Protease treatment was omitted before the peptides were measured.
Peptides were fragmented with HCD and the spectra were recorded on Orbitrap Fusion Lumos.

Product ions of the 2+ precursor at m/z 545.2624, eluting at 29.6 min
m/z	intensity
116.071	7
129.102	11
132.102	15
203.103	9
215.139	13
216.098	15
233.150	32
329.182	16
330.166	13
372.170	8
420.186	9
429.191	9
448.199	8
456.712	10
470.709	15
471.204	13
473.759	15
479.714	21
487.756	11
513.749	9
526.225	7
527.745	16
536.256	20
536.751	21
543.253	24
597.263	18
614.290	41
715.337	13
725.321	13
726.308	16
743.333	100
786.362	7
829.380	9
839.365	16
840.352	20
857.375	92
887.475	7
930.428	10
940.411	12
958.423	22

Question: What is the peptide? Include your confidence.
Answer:
1. QREEAENTL (almost certain, 99%)

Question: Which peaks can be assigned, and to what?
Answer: 132.10 [y1], 215.14 [y2-H2O], 216.10 [NT internal], 233.15 [y2], 329.18 [y3-H2O], 330.17 [y3-NH3], 372.17 [b6²⁺], 420.19 [b7-H2O²⁺], 429.19 [b7²⁺], 470.71 [b8-H2O²⁺], 471.20 [b8-NH3²⁺], 479.71 [b8²⁺], 526.23 [b4-NH3], 536.26 [p-H2O²⁺], 536.75 [p-NH3²⁺], 543.25 [b4], 597.26 [b5-NH3], 614.29 [b5], 715.34 [a6], 725.32 [b6-H2O], 726.31 [b6-NH3], 743.33 [b6], 829.38 [a7], 839.37 [b7-H2O], 840.35 [b7-NH3], 857.38 [b7], 930.43 [a8], 940.41 [b8-H2O], 958.42 [b8]

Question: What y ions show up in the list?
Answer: y1 and y2.

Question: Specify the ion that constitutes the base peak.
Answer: mz=743.333; ion=b6; description=the first 6 residues (QREEAE), charge 1+